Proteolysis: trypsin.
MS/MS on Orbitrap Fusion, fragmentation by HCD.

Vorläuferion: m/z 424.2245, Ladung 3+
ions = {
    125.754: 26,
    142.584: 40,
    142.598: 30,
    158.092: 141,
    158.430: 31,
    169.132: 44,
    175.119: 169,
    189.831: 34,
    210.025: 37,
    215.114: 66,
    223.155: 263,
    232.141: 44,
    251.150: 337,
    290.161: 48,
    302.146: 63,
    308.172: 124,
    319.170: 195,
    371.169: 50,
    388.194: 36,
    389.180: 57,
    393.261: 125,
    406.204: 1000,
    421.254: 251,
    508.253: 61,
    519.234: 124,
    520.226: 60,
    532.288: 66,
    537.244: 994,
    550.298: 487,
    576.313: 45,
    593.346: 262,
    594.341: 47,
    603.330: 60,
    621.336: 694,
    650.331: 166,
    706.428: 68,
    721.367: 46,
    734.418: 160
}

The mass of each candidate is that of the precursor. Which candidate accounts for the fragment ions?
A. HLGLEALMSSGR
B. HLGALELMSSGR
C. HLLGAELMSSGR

A; HLGLEALMSSGR. A count of matched b and y ions gives 13 for A, 10 for B and 10 for C.

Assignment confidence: very high, 99%
Assignments:
- 158.092: y1-NH3+
- 175.119: y1+
- 215.114: y2-NH3+
- 223.155: a2+
- 232.141: y2+
- 251.150: b2+
- 290.161: b3-H2O+
- 302.146: y3-NH3+
- 308.172: b3+
- 319.170: y3+
- 388.194: y4-H2O+
- 389.180: y4-NH3+
- 393.261: a4+
- 406.204: y4+
- 421.254: b4+
- 519.234: y5-H2O+
- 532.288: b5-H2O+
- 537.244: y5+
- 550.298: b5+
- 603.330: b6-H2O+
- 621.336: b6+
- 650.331: y6+
- 706.428: a7+
- 721.367: y7+
- 734.418: b7+